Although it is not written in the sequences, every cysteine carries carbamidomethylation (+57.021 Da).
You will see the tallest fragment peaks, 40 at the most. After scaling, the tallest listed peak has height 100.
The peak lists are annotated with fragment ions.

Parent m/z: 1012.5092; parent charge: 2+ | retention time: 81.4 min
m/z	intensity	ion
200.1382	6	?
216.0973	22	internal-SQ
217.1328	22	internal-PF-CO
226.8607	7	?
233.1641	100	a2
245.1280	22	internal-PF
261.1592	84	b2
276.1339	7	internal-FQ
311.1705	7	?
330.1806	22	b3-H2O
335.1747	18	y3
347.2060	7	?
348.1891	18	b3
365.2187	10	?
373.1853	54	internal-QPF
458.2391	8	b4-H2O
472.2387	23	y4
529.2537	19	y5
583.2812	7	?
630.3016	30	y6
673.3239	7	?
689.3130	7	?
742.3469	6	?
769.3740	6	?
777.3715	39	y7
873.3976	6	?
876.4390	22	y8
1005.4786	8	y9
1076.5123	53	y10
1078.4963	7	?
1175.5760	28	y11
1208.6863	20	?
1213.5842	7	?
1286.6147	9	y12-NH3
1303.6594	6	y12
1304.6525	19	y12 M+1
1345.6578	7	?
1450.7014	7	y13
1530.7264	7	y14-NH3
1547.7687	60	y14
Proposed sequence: FLSQPFQVAEVFTGHMGK as its M+1 isotope
Confidence in the match: 0.90
Other contenders: nothing close
Modifications: none
Molecular formula: C94H139N23O25S
Theoretical neutral mass: 2022.0033 Da
Explained intensity: 86%
Bonds covered: 14 of 17
Source protein: ATP synthase F(1) complex subunit beta, mitochondrial (ATP5F1B, P06576)
Location: 463-480
Protein's organism: Homo sapiens
Neutral mass: 2023.004 Da (M+1 peak)

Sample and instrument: Source organism: Homo sapiens. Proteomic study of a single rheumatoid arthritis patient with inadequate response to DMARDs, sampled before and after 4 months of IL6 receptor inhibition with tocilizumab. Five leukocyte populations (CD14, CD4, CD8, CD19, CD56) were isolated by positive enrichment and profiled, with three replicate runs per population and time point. Experimental condition: clinical group: rheumatoid arthritis; material: CD19+ B cells; treatment: tocilizumab; time: 4 months; method: LC-MS/MS Q Exactive. The peptides result from digestion with trypsin. Fragmentation type: HCD.